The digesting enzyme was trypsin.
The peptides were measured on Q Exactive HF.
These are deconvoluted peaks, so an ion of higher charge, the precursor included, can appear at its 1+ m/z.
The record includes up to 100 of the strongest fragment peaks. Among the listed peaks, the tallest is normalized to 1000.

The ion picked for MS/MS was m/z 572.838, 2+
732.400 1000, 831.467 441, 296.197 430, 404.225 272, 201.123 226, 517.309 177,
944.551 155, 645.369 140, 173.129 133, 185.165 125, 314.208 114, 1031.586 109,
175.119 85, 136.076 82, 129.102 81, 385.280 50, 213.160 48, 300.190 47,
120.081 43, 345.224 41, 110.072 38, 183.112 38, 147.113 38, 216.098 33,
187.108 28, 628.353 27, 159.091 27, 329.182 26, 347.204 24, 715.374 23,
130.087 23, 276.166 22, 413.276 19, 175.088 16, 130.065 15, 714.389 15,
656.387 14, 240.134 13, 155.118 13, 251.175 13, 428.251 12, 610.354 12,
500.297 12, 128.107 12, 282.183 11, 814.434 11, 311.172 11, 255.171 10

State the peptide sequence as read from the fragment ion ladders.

At charge 2+, a precursor m/z of 572.838 gives a neutral mass of 1143.661 Da.

We read the y series from the C-terminus, starting from water plus a proton (19.018):
y1 175.119: +156.101 = R
y2 276.166: +101.047 = T
y3 347.204: +71.038 = A
y4 404.225: +57.021 = G
y5 517.309: +113.084 = L/I
y6 645.369: +128.060 = Q
y7 732.400: +87.031 = S
y8 831.467: +99.067 = V
y9 944.551: +113.084 = L/I
y10 1031.586: +87.035 = S
From the final y ion to the full peptide (MH+): 113.08 = L/I

Reading from the N-terminal end, the b series starts at a proton (1.007):
b2 201.123: +200.116 = a gap consistent with L/I + S, or T + V
b3 314.208: +113.085 = L/I
b4 413.276: +99.068 = V

With a calculated mass of 1143.661 Da, LSLVSQIGATR is the matched peptide. The mass differences alone cannot distinguish L from I.

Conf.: 99%
Fragment matches:
y1	175.119
y2	276.166
y3	347.204
y4	404.225
y5	517.309
y6	645.369
y7	732.400
y8	831.467
y9	944.551
y10	1031.586
b2	201.123
b3	314.208
b4	413.276
y7-H2O	714.389
y7-NH3	715.374
y8-NH3	814.434
b2-H2O	183.112
b3-H2O	296.197
b6-H2O	610.354
a2	173.129
a4	385.280
internal-LV-CO	185.165
internal-VS	187.108
internal-LV	213.160
internal-SQ	216.098
internal-SLV-H2O	282.183
internal-SLV	300.190
internal-SQI-H2O	311.172
internal-SQI	329.182
internal-LVSQ	428.251